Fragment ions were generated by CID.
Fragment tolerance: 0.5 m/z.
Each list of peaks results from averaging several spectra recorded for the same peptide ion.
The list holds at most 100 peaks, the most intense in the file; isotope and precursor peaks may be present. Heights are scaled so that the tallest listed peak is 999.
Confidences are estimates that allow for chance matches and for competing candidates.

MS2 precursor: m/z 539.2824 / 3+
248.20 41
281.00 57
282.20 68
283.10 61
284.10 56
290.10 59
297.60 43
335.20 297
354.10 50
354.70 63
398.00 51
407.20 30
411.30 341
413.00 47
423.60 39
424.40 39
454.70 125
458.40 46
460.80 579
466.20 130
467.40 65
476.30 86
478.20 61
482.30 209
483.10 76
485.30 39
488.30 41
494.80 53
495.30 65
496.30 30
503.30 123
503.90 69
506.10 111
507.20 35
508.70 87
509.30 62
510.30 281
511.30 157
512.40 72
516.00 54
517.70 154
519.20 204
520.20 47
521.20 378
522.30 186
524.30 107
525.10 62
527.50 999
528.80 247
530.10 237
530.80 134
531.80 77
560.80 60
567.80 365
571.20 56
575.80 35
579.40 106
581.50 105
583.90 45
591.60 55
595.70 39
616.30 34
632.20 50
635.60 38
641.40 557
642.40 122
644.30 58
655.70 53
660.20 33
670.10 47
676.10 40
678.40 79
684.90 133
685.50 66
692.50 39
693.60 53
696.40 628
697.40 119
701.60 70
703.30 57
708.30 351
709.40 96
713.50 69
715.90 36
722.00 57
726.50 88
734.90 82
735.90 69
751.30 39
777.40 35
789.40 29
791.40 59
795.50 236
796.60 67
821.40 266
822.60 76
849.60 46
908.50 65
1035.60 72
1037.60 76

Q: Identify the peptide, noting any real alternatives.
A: {"HDNVIELVDVFSTK": 0.99}

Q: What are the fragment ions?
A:
248.20: y2
335.20: y3
411.30: b7++
454.70: y8++
460.80: b8++
466.20: b4
482.30: y4
483.10: y4 M+1
519.20: y9++
567.80: b10++
575.80: y10++
579.40: b5
641.40: b11++
678.40: y6-H2O
684.90: b12++
696.40: y6
697.40: y6 M+1
708.30: b6
709.40: b6 M+1
726.50: b13-H2O++
795.50: y7
796.60: y7 M+1
821.40: b7
822.60: b7 M+1
908.50: y8
1035.60: b9
1037.60: y9

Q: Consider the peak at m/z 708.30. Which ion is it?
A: The identity of the m/z 708.30 peak is b6: the first 6 residues (HDNVIE), charge 1+.

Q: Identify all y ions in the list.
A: y2, y3, y4, y6, y7, y8, y9 and y10.

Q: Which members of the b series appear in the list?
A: b4, b5, b6, b7, b8, b9, b10, b11 and b12.

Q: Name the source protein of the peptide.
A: Serine/threonine-protein kinase crk1 (crk1, Q12126), residues 67 to 80.